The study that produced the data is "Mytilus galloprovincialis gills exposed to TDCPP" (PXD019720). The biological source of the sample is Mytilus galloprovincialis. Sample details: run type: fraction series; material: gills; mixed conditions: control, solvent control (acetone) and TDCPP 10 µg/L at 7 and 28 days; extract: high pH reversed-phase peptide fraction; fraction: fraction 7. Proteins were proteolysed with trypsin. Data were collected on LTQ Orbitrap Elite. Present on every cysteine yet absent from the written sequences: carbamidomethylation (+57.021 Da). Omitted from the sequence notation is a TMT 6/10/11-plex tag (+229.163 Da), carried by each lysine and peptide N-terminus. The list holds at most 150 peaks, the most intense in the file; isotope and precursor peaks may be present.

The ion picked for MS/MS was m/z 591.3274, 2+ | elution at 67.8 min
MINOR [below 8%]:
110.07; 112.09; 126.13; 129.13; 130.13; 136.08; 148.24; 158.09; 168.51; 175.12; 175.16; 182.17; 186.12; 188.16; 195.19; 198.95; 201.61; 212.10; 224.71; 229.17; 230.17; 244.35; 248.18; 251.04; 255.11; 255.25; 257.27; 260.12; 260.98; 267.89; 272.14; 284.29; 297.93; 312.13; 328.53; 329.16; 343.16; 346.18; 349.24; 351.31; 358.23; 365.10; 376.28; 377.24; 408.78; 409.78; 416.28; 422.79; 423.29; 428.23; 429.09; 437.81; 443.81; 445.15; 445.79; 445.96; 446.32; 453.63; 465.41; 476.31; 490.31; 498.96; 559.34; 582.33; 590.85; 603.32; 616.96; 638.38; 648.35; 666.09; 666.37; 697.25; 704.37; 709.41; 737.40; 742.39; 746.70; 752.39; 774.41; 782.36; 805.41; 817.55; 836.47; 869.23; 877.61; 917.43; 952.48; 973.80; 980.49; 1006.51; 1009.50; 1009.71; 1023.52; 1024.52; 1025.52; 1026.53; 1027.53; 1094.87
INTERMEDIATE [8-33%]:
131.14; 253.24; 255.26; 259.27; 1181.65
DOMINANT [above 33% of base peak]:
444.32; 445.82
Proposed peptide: FTTSAVGNR
Reliability: high
Mods: only the fixed ones
Elemental formula: C48[13C]4H85N14[15N]O16
Theoretical neutral mass: 1180.6403 Da
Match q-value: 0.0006
Stretches of unproven order: G7-N8
Matched peaks:
| m/z | ion |
|---|---|
| 175.12 | y1 +R |
| 346.18 | y3 +GN |
| 603.32 | y6 +SAV |
| 704.37 | y7 +T |
| 805.41 | y8 +T |
| 377.24 | b1 +F |
| 666.37 | b4 +TTS |
| 737.40 | b5 +A |
| 836.47 | b6 +V |
| 158.09 | y1-NH3 |
| 272.14 | y2-NH3 |
| 329.16 | y3-NH3 |
| 428.23 | y4-NH3 |
| 648.35 | b4-H2O |
| 349.24 | a1 |
| 709.41 | a5 |
| 582.33 | precursor-H2O(2+) |
| 1181.65 | precursor |
| 112.09 | Imm-R-NH3 |
| 230.17 | whole tag |
| 126.13 | reporter ion |
| 129.13 | reporter ion |
| 130.13 | reporter ion |
| 131.14 | reporter ion |